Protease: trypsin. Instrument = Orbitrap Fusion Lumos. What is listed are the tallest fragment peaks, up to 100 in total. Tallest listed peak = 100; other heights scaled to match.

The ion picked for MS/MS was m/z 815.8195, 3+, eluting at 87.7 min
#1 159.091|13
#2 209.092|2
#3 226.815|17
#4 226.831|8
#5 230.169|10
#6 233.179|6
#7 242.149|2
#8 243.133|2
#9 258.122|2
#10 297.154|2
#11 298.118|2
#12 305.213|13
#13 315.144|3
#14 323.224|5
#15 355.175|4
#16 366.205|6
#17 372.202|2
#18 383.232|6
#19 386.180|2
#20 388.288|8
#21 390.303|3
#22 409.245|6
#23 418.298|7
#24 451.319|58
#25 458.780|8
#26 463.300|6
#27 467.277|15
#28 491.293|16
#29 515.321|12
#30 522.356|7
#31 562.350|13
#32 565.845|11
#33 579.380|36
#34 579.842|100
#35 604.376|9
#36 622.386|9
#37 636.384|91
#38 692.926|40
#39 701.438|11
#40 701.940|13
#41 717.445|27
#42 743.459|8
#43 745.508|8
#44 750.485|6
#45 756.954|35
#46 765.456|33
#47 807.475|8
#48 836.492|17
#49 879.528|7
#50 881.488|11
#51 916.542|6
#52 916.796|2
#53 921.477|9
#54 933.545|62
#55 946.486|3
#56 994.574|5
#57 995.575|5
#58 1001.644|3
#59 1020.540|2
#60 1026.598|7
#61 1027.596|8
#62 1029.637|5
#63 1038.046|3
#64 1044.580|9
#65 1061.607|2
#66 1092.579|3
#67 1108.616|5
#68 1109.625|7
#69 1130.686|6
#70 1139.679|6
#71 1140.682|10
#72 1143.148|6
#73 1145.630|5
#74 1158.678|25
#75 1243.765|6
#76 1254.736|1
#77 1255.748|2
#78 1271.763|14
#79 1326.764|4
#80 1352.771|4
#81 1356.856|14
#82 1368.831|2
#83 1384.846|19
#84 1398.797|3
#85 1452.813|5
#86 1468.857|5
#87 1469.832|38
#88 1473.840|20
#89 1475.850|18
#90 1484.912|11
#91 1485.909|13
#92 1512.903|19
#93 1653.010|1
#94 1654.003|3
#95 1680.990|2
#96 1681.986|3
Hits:
  (tmtpro)-RLNEVIELLQPAWQK(tmtpro)	near certain
Error: -1.4 ppm; Intensity explained: 63%; Cleavages seen: 11 of 14; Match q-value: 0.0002; Stretches of unproven order: R1-E4
Labelled peaks: W immonium 159.09, internal LQ 242.15, internal IE 243.13, internal AW 258.12, internal QPA 297.15, intact tag 305.21, internal WQ 315.14, internal PAW 355.18, y3++ 383.23, internal AWQ 386.18, b4++ 409.25, y1 451.32, b5++ 458.78, y5++ 467.28, b6++ 515.32, y2-NH3 562.35, y2 579.38, b7++ 579.84, b8++ 636.38, b9++ 692.93, b10++ 756.95, y3 765.46, y4 836.49, y5 933.55, a6 1001.64, b6 1029.64, y6-NH3 1044.58, y6 1061.61, a7 1130.69, b7 1158.68, a8 1243.77, b8-NH3 1254.74, b8-NH3 M+1 1255.75, b8 1271.76, a9 1356.86, b9 1384.85, y9-H2O 1398.80, a10 1484.91, a10 M+1 1485.91, b10 1512.90, b12 1680.99, b12 M+1 1681.99